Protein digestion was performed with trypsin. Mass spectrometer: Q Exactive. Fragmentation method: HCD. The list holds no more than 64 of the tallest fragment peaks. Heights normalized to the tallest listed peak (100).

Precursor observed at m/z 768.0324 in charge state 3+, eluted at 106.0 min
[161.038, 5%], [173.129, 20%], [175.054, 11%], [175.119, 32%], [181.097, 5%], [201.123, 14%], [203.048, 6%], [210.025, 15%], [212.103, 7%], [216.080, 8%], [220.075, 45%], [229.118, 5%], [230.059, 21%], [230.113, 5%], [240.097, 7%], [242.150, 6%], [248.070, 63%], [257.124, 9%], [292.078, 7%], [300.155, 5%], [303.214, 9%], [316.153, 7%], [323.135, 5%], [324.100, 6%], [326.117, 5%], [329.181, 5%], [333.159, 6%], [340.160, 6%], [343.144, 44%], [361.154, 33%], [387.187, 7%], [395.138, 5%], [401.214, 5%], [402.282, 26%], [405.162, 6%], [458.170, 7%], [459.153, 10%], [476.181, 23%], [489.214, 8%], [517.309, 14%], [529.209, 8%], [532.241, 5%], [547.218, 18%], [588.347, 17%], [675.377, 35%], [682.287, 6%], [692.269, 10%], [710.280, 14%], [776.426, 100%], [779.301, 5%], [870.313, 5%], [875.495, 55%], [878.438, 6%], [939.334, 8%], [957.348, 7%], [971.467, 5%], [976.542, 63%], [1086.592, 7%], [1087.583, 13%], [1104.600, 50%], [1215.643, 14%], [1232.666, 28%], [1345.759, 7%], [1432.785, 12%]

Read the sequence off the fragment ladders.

For the precursor at m/z 768.0324 in charge state 3+, the neutral mass is 2301.075 Da.

y series, C-terminal residue first, counted from water plus a proton (19.018):
y1 175.119: +156.101 = R
y2 303.214: +128.095 = K
y3 402.282: +99.068 = V
y4 517.309: +115.027 = D
y5 588.347: +71.038 = A
y6 675.377: +87.030 = S
y7 776.426: +101.049 = T
y8 875.495: +99.069 = V
y9 976.542: +101.047 = T
y10 1104.600: +128.058 = Q
y11 1232.666: +128.066 = Q
y13 1432.785: +200.119 = a mass that would fit L/I + S, or T + V
Gap between the last y ion and the whole peptide (MH+): 869.30 = an unassigned stretch

b ladder (N-terminus first), start = proton (1.007):
b2 248.070: +247.063 = a mass that would fit C(+57.02) + S
b3 361.154: +113.084 = L/I
b4 476.181: +115.027 = D
b5 547.218: +71.037 = A
b6 710.280: +163.062 = Y
b7 870.313: +160.033 = C(+57.02)
b8 957.348: +87.035 = S

Between the cleavages of b 957.348 and y 1232.666, by the precursor mass: 113.08 = L/I

These steps get as far as <247.063>LDAYC[Carbamidomethyl]SLQQTVTSADVKR, leaving the gaps open. L = Leu or Ile.

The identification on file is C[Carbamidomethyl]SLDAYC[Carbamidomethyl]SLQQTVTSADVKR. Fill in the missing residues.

247.063: C[Carbamidomethyl]S, 247.063 by calculation
Its calculated mass is 2301.073 Da, and the precursor gives 2301.075.

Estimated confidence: very high
Ions assigned: internal SL-CO 173.13, y1 175.12, internal SL 201.12, internal QT-H2O 212.10, a2 220.08, internal LD 229.12, b2-H2O 230.06, internal QT 230.11, internal LQ 242.15, b2 248.07, internal QQ 257.12, internal LDA 300.16, y2 303.21, internal SLD 316.15, internal YC[Carbamidomethyl] 324.10, internal SLQ 329.18, a3 333.16, b3-H2O 343.14, b3 361.15, internal SLDA 387.19, internal AYC[Carbamidomethyl] 395.14, y3 402.28, b4-H2O 458.17, b4 476.18, internal C[Carbamidomethyl]SLQ 489.21, y4 517.31, b5-H2O 529.21, b5 547.22, y5 588.35, y6 675.38, a6 682.29, b6-H2O 692.27, b6 710.28, y7 776.43, b7 870.31, y8 875.50, y15^2 878.44, b8-H2O 939.33, b8 957.35, y17^2 971.47, y9 976.54, y10-H2O 1086.59, y10-NH3 1087.58, y10 1104.60, y11-NH3 1215.64, y11 1232.67, y13 1432.79